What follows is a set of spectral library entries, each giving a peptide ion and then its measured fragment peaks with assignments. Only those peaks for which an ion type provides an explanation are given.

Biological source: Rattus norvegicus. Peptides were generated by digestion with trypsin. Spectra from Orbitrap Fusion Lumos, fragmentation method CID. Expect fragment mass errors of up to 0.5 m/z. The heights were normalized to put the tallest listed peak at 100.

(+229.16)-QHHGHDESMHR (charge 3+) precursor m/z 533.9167
175.2 (Intensität 10) y1
316.7 (Intensität 10) b3(2+)
345.3 (Intensität 12) b4(2+)
413.7 (Intensität 19) b5(2+)
456.3 (Intensität 34) y7(2+)
471.3 (Intensität 52) b6(2+)
484.8 (Intensität 57) y8(2+)
495.3 (Intensität 64) b2
496.3 (Intensität 9) b2+i
512.2 (Intensität 14) y4-H2O
528.0 (Intensität 100) precursor-H2O(3+)
553.4 (Intensität 47) y9(2+)
570.3 (Intensität 9) b8-H2O(2+)
604.3 (Intensität 9) a3
632.3 (Intensität 40) b3
636.0 (Intensität 12) b9-H2O(2+)
659.3 (Intensität 33) y5
660.3 (Intensität 10) y5+i
689.4 (Intensität 18) b4
690.4 (Intensität 8) b4+i
713.4 (Intensität 27) b10(2+)
774.3 (Intensität 37) y6
775.3 (Intensität 11) y6+i
911.3 (Intensität 19) y7
968.4 (Intensität 14) y8
Estimated probability: 0.99

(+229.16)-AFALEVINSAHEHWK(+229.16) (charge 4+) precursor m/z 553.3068
376.3 (Intensität 12) y1
413.4 (Intensität 7) y8(3+)
519.3 (Intensität 26) b3
520.3 (Intensität 8) b3+i
544.4 (Intensität 29) b8(2+) or y2-H2O
562.3 (Intensität 19) y2
619.4 (Intensität 100) y8(2+)
632.4 (Intensität 17) b4
676.0 (Intensität 76) y9(2+)
725.5 (Intensität 45) y10(2+)
761.4 (Intensität 40) b5
762.5 (Intensität 21) b5+i
789.9 (Intensität 12) y11(2+)
860.5 (Intensität 24) b6
861.5 (Intensität 7) b6+i
Estimated probability: 0.99

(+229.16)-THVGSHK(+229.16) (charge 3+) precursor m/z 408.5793
257.2 (Intensität 27) y2(2+)
300.7 (Intensität 11) y3(2+)
312.9 (Intensität 9) b4(2+)
329.2 (Intensität 17) y4(2+)
376.3 (Intensität 32) y1
377.4 (Intensität 5) y1+i
378.8 (Intensität 36) y5(2+)
402.6 (Intensität 100) precursor-H2O(3+)
468.2 (Intensität 28) b2
513.3 (Intensität 9) y2
567.4 (Intensität 10) b3
624.4 (Intensität 8) b4
657.4 (Intensität 6) y4
711.4 (Intensität 6) b5
Estimated probability: 0.99

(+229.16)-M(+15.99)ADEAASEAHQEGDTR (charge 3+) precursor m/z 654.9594
276.2 (Intensität 50) y2
421.8 (Intensität 4) y7(2+)
577.2 (Intensität 6) y5
692.4 (Intensität 4) b4
693.9 (Intensität 8) b11(2+)
705.2 (Intensität 9) y6
763.4 (Intensität 4) b5
834.4 (Intensität 4) b6
842.4 (Intensität 8) y7
843.3 (Intensität 3) y7+i
844.4 (Intensität 100) b14(2+)
1050.4 (Intensität 4) b8
1121.5 (Intensität 6) b9
Estimated probability: 0.99

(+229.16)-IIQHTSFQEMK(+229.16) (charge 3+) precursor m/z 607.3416
361.3 (Intensität 11) b4(2+)
376.2 (Intensität 17) y1
411.7 (Intensität 25) b5(2+)
446.3 (Intensität 29) b6-H2O(2+)
455.3 (Intensität 9) b6(2+)
507.3 (Intensität 31) y2
519.8 (Intensität 26) b7-H2O(2+)
528.7 (Intensität 6) b7(2+)
550.3 (Intensität 6) y7(2+)
584.4 (Intensität 12) b3
592.9 (Intensität 36) b8(2+)
601.4 (Intensität 100) precursor-H2O(3+)
636.3 (Intensität 30) y3
637.3 (Intensität 4) y3+i
648.5 (Intensität 8) b9-H2O(2+)
657.4 (Intensität 43) b9(2+)
721.4 (Intensität 13) b4
722.9 (Intensität 13) b10(2+)
764.4 (Intensität 20) y4
765.6 (Intensität 4) y4+i
911.4 (Intensität 17) y5
998.5 (Intensität 15) y6
1099.5 (Intensität 6) y7
Estimated probability: 0.99